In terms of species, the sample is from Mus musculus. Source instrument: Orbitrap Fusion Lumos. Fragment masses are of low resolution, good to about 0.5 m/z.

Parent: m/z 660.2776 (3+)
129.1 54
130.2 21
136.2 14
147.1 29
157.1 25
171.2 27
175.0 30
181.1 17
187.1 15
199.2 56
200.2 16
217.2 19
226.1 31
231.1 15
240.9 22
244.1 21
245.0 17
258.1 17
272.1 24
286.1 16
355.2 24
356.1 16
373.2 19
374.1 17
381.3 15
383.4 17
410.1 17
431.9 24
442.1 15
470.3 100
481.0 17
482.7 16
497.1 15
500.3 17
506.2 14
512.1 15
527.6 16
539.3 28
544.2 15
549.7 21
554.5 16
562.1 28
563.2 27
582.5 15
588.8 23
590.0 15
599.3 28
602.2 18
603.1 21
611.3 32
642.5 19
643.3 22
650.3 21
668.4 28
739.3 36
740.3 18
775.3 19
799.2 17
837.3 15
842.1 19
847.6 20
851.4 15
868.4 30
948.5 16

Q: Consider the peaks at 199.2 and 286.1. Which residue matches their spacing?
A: Peak-to-peak difference 86.9; matches serine (S), residue mass 87.0.

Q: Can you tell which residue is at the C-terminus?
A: K, lysine.

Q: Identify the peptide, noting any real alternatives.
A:
1) TPSPKEEDEEAES[+79.9663]PPEK - confident

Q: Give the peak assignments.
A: 129.1 y1-18, 147.1 y1, 171.2 a2, 181.1 b2-18, 199.2 b2, 258.1 a3 or y2-18, 286.1 b3, 355.2 y3-18 or a4, 373.2 y3, 470.3 y4, 539.3 y5-98 or y9-18^2+, 668.4 y6-98, 739.3 y7-98, 740.3 y7-98 13C, 799.2 y13^2+, 837.3 y7, 842.1 y15-98^2+, 847.6 y14^2+